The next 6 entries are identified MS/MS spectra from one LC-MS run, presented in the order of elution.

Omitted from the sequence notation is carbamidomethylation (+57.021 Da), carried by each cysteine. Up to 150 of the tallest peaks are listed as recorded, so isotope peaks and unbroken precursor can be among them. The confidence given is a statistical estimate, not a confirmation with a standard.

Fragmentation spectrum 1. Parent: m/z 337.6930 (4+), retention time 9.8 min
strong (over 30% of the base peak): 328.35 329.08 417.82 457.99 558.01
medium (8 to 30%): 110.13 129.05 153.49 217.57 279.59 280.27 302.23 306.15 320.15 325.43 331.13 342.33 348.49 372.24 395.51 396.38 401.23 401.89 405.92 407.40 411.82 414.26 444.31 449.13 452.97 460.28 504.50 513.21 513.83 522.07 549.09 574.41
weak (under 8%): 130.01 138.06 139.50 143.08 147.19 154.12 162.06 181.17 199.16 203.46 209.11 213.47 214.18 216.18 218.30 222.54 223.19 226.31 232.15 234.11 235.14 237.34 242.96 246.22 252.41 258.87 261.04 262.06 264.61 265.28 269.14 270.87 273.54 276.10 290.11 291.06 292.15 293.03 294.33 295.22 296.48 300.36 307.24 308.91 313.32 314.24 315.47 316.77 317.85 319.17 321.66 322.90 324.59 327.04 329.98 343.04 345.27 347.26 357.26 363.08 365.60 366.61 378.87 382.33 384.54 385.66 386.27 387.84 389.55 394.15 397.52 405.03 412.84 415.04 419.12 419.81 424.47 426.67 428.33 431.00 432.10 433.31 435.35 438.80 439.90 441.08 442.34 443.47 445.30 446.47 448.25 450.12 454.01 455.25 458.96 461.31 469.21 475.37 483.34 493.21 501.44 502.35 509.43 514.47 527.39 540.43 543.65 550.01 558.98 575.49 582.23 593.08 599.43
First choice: PAHQSNRLPLSK
ID confidence: 99%
Explained intensity: 24%; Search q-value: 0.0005
Matched peaks: 347.26 -> y3; 444.31 -> y4; 414.26 -> y7++; 457.99 -> y8++; 522.07 -> y9++; 417.82 -> y11+++; 306.15 -> b3; 217.57 -> b4++; 452.97 -> b8++; 558.01 -> b10++; 110.13 -> H immonium; 445.30 -> y4 isotope

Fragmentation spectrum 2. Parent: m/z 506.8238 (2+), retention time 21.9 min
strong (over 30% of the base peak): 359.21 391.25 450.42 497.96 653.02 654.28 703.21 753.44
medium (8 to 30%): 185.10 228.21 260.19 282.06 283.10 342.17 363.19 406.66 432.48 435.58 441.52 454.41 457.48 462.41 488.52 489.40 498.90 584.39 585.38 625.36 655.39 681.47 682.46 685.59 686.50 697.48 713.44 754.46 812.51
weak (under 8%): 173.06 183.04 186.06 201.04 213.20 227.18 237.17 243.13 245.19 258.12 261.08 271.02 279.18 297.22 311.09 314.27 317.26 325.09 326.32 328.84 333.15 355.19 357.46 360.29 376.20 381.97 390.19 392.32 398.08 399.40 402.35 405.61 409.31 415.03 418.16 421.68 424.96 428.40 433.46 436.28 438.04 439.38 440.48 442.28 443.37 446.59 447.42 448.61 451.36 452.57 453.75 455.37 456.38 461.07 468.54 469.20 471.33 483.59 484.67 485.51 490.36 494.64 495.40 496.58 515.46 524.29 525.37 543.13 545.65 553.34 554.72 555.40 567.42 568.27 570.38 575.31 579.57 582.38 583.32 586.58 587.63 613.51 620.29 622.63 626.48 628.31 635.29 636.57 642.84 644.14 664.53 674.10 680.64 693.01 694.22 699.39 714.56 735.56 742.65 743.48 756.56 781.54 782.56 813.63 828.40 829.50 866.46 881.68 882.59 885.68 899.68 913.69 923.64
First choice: VTVKPEVKL
ID confidence: 99%
Explained intensity: 32%; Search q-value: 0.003
Matched peaks: 260.19 -> y2; 359.21 -> y3; 585.38 -> y5; 713.44 -> y6; 812.51 -> y7; 406.66 -> y7++; 457.48 -> y8++; 201.04 -> b2; 654.28 -> b6; 753.44 -> b7; 342.17 -> y3-NH3; 497.96 -> precursor-H2O++; 360.29 -> y3 isotope; 655.39 -> b6 isotope; 714.56 -> y6 isotope; 754.46 -> b7 isotope; 813.63 -> y7 isotope

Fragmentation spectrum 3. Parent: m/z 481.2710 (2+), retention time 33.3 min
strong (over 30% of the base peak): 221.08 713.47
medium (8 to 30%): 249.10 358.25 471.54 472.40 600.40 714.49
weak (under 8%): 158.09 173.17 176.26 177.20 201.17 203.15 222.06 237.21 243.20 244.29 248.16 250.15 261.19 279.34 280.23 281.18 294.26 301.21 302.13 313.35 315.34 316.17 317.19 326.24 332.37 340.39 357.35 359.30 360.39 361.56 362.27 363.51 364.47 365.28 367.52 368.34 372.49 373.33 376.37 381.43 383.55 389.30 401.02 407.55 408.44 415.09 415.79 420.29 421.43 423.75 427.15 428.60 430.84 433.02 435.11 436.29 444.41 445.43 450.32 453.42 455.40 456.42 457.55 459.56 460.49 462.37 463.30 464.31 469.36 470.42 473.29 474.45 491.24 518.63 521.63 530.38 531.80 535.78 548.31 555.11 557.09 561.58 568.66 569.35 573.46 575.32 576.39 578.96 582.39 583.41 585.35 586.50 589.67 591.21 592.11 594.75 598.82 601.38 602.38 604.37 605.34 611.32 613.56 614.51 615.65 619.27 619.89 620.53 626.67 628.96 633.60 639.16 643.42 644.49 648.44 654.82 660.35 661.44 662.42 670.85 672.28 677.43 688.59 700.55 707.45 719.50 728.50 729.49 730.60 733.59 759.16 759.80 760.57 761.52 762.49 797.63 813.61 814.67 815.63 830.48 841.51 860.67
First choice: TFIEIGPGK
ID confidence: 99%
Explained intensity: 67%; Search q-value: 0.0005
Matched peaks: 301.21 -> y3; 358.25 -> y4; 600.40 -> y6; 713.47 -> y7; 357.35 -> y7++; 430.84 -> y8++; 249.10 -> b2; 362.27 -> b3; 491.24 -> b4; 604.37 -> b5; 661.44 -> b6; 221.08 -> a2; 463.30 -> a4; 472.40 -> precursor-H2O++; 359.30 -> y4 isotope; 601.38 -> y6 isotope; 605.34 -> b5 isotope; 662.42 -> b6 isotope; 714.49 -> y7 isotope

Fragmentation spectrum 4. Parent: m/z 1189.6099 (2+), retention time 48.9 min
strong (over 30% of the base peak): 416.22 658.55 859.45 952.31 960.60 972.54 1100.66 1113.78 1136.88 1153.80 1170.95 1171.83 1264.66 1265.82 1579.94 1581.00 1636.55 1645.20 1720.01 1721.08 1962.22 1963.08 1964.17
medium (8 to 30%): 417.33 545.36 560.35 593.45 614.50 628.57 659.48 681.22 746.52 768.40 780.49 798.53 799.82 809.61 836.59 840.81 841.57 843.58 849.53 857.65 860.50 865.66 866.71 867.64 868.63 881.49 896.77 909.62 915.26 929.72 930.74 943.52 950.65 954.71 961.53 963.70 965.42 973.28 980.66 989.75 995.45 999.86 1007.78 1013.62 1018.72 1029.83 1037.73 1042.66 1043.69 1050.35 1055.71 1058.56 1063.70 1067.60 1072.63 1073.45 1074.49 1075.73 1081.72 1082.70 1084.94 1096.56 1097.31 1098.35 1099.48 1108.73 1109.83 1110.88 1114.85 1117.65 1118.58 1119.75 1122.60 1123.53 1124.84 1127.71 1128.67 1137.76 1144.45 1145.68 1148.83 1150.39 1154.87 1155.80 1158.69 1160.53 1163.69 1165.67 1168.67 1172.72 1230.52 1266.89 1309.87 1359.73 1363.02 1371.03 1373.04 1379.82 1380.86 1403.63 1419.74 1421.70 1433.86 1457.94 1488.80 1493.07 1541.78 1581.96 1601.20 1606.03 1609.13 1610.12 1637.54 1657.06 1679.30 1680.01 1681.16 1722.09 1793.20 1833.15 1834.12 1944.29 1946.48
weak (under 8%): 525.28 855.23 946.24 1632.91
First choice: ALGTDQLVSIDTRSFDIEPGDK isolated at M+1
ID confidence: 90%
Explained intensity: 34%; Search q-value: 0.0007
Matched peaks: 416.22 -> y4; 545.36 -> y5; 658.55 -> y6; 1163.69 -> y10; 1264.66 -> y11; 1379.82 -> y12; 1579.94 -> y14; 896.77 -> y16++; 960.60 -> y17++; 1097.31 -> y20++; 1153.80 -> y21++; 798.53 -> b8; 1113.78 -> b11; 1457.94 -> b14; 1720.01 -> b16; 1833.15 -> b17; 1962.22 -> b18; 1145.68 -> y10-H2O; 780.49 -> b8-H2O; 980.66 -> b10-H2O; 857.65 -> a9; 417.33 -> y4 isotope; 659.48 -> y6 isotope; 1114.85 -> b11 isotope; 1265.82 -> y11 isotope; 1380.86 -> y12 isotope; 1581.00 -> y14 isotope; 1721.08 -> b16 isotope; 1834.12 -> b17 isotope; 1963.08 -> b18 isotope

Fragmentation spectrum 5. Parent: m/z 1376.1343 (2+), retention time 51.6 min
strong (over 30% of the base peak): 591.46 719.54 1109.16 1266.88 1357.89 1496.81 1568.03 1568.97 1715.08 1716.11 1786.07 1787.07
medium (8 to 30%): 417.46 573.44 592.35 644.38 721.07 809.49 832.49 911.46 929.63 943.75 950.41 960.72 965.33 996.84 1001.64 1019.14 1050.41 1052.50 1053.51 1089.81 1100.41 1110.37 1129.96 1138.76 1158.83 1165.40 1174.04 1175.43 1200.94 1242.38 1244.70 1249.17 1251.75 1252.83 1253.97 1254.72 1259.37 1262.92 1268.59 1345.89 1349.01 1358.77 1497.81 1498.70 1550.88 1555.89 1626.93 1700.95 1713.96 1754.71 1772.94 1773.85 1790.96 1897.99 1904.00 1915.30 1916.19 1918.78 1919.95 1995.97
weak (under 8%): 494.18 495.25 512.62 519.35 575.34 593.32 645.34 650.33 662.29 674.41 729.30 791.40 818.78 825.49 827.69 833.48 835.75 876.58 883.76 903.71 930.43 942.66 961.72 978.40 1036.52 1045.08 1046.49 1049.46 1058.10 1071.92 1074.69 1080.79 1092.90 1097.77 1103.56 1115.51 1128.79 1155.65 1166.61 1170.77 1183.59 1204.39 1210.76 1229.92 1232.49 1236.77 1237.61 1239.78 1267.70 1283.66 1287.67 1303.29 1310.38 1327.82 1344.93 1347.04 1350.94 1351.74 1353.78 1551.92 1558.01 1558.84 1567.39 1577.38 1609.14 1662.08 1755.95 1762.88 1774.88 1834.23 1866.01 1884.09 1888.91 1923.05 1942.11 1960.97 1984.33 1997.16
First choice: SMWEGASSEAFADQ(deam)YEQLKPSFIK isolated at M+1
ID confidence: 90%
Explained intensity: 53%
Matched peaks: 719.54 -> y6; 832.49 -> y7; 960.72 -> y8; 1089.81 -> y9; 1252.83 -> y10; 1496.81 -> y12; 1568.03 -> y13; 1715.08 -> y14; 1786.07 -> y15; 1915.30 -> y16; 1001.64 -> y17++; 1109.16 -> y20++; 1174.04 -> y21++; 1266.88 -> y22++; 662.29 -> b6; 965.33 -> b9; 1036.52 -> b10; 1183.59 -> b11; 1254.72 -> b12; 1790.96 -> b16; 1918.78 -> b17; 942.66 -> y8-H2O; 943.75 -> y8-NH3; 1550.88 -> y13-NH3; 1897.99 -> y16-NH3; 644.38 -> b6-H2O; 1236.77 -> b12-H2O; 1772.94 -> b16-H2O; 1773.85 -> b16-NH3; 1155.65 -> a11; 1762.88 -> a16; 573.44 -> b5-H2O or y5-H2O; 591.46 -> y5 or b5; 645.34 -> b6-H2O isotope; 833.48 -> y7 isotope; 961.72 -> y8 isotope; 1237.61 -> b12-H2O isotope; 1253.97 -> y10 isotope; 1497.81 -> y12 isotope; 1551.92 -> y13-NH3 isotope; 1568.97 -> y13 isotope; 1716.11 -> y14 isotope; 1774.88 -> b16-NH3 isotope; 1787.07 -> y15 isotope; 1916.19 -> y16 isotope; 1919.95 -> b17 isotope

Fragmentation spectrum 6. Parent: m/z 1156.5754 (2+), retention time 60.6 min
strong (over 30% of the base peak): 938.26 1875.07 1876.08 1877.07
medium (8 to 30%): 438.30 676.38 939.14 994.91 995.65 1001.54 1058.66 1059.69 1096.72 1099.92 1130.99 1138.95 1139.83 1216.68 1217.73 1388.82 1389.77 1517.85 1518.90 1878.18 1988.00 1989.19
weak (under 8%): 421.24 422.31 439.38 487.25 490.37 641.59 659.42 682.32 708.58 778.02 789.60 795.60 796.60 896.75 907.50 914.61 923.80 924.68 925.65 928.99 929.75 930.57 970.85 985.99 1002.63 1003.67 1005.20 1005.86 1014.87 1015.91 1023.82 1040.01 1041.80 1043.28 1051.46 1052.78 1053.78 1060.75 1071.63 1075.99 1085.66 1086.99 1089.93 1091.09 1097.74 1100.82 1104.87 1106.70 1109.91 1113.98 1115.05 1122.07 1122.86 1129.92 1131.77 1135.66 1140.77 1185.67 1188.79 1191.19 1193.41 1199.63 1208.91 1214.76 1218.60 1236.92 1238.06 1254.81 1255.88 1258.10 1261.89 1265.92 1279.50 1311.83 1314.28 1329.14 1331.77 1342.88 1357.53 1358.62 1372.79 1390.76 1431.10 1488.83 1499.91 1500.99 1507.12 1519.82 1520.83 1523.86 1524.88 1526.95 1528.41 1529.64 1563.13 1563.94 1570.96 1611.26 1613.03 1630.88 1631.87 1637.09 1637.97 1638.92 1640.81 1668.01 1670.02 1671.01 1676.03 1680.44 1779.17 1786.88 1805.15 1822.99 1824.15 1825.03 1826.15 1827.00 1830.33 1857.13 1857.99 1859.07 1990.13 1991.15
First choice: NPIIPFIEGDGTGPDIWNAASK
ID confidence: 99%
Explained intensity: 54%; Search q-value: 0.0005
Matched peaks: 490.37 -> y5; 676.38 -> y6; 789.60 -> y7; 1001.54 -> y9; 1058.66 -> y10; 1216.68 -> y12; 1331.77 -> y13; 1388.82 -> y14; 1517.85 -> y15; 1630.88 -> y16; 1875.07 -> y18; 938.26 -> y18++; 1988.00 -> y19; 994.91 -> y19++; 1099.92 -> y21++; 438.30 -> b4; 795.60 -> b7; 924.68 -> b8; 1096.72 -> b10; 1254.81 -> b12; 1311.83 -> b13; 1523.86 -> b15; 1822.99 -> b17; 659.42 -> y6-NH3; 1199.63 -> y12-NH3; 907.50 -> b8-NH3; 1135.66 -> b11-H2O; 439.38 -> b4 isotope; 925.65 -> b8 isotope; 1002.63 -> y9 isotope; 1059.69 -> y10 isotope; 1097.74 -> b10 isotope; 1217.73 -> y12 isotope; 1255.88 -> b12 isotope; 1389.77 -> y14 isotope; 1518.90 -> y15 isotope; 1631.87 -> y16 isotope; 1824.15 -> b17 isotope; 1876.08 -> y18 isotope; 1989.19 -> y19 isotope

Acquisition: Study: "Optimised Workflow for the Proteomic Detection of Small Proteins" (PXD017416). Sampled organism(s): Bacillus subtilis subsp. subtilis str. 168. Sample details: strain: 168 trp+; material: cells (intracellular proteins); extract: Lys-C digest; method: LTQ Orbitrap Elite, CID. How were the ions fragmented? By CID. Fragments were measured at unit resolution, so match them within 0.5 m/z.